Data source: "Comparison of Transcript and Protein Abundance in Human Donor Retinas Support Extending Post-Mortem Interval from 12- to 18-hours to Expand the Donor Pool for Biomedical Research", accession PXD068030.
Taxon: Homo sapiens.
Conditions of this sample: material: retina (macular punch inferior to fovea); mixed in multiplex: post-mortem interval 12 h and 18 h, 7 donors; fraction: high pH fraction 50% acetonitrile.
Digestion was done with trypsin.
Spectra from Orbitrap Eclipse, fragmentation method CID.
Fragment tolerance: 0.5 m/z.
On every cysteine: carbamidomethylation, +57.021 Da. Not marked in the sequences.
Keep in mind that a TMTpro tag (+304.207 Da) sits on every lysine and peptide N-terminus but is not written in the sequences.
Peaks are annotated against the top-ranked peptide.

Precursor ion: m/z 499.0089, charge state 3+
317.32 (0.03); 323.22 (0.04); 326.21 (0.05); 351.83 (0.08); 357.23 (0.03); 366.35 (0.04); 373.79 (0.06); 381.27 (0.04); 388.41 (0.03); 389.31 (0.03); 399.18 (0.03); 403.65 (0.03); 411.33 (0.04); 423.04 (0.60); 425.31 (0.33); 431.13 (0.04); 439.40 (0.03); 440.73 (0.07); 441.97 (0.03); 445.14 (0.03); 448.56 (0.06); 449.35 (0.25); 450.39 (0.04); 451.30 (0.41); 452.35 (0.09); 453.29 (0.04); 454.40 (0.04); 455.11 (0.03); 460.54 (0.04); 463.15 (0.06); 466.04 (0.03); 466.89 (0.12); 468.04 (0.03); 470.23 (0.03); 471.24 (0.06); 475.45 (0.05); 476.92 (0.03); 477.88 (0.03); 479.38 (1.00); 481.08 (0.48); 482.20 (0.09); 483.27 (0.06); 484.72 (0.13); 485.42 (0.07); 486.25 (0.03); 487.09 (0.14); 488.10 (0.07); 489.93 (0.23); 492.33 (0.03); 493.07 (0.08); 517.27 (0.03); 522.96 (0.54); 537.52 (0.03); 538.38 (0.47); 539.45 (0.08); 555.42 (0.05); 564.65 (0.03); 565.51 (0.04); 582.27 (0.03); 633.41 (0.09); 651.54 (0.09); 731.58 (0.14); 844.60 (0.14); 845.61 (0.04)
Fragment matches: 451.30 y1; 538.38 y2; 651.54 y3; 731.58 b4; 844.60 b5; 423.04 b5++; 479.38 b6++; 522.96 b7++; 633.41 y3-H2O; 493.07 prec-H2O+++; 452.35 y1 isotope; 845.61 b5 isotope
Peptide: LLSILLSK
Estimated probability: 50%
Other contenders: ILSILLSK (prob. 50%)